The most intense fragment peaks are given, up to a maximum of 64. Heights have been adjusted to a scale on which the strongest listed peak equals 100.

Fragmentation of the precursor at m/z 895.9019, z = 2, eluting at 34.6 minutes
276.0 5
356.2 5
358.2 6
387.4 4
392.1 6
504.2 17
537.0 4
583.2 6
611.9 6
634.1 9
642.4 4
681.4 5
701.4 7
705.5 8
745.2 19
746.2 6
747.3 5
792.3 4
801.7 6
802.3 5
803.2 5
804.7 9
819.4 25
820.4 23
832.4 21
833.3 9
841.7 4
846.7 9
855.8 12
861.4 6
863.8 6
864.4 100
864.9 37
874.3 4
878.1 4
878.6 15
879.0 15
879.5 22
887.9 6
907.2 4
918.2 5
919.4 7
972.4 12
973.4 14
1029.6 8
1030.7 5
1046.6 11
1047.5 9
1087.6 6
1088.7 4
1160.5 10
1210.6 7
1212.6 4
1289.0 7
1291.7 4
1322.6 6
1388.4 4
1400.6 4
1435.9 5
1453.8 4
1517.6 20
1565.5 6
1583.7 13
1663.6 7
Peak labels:
- y(2), 276.0
- b(3), 356.2
- y(4), 504.2
- y(7), 705.5
- b(6), 745.2
- b(6) isotope, 746.2
- y(8)-NH3, 802.3
- y(8), 819.4
- b(8), 972.4
- y(10)-NH3, 1029.6
- y(10)-NH3 isotope, 1030.7
- y(10), 1046.6
- y(10) isotope, 1047.5
Possible sequences:
  AHM(ox)M(ox)EIQVNGGSVEEK, very strong
PTMs: oxidation on M3 and oxidation on M4
Precursor error: -4.6 ppm
Share of listed intensity explained: 21%
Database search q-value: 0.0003

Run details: Source species: Prymnesium parvum. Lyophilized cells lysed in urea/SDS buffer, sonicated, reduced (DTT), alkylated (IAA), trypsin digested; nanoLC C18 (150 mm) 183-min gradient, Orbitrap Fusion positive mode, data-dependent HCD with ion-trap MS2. The sample: strain: 12B1; material: lyophilized cell pellet; extract: tryptic peptides (urea/SDS lysate). enzyme=trypsin. For these measurements the instrument was Orbitrap Fusion and fragmentation was done by CID. Expect fragment mass errors of up to 0.5 m/z.